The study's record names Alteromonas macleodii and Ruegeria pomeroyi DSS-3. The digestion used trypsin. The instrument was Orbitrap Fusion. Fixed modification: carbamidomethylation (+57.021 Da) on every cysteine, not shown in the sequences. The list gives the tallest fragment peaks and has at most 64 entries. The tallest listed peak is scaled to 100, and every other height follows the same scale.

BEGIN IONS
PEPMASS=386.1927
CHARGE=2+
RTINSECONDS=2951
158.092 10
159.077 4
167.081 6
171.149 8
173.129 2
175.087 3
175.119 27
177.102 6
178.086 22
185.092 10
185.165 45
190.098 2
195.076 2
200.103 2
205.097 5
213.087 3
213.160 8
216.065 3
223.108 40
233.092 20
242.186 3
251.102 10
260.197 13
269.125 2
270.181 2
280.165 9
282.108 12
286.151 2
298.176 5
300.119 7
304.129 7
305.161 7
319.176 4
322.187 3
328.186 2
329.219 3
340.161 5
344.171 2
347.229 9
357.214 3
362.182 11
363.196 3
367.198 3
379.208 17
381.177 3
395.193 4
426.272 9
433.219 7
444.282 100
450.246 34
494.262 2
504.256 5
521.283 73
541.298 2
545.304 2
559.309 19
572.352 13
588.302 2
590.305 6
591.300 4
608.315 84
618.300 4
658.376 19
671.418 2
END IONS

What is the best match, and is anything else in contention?
YSAAGFR (firm, 99%)

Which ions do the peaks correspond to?
158.09 (y1-NH3) | 159.08 (int SA) | 175.12 (y1) | 177.10 (int GF-CO) | 200.10 (int AAG) | 205.10 (int GF) | 223.11 (a2) | 233.09 (b2-H2O) | 251.10 (b2) | 304.13 (b3-H2O) | 305.16 (y2-NH3) | 322.19 (y2) | 362.18 (y3-NH3) | 379.21 (y3) | 433.22 (y4-NH3) | 450.25 (y4) | 504.26 (y5-NH3) | 521.28 (y5) | 590.31 (y6-H2O) | 608.32 (y6)
Probable second peptide in the scan: IVDPSIK, charge 2, m/z 386.23; its peaks: 213.16 (b2) | 260.20 (y2) | 328.19 (b3) | 347.23 (y3) | 444.28 (y4) | 559.31 (y5) | 658.38 (y6)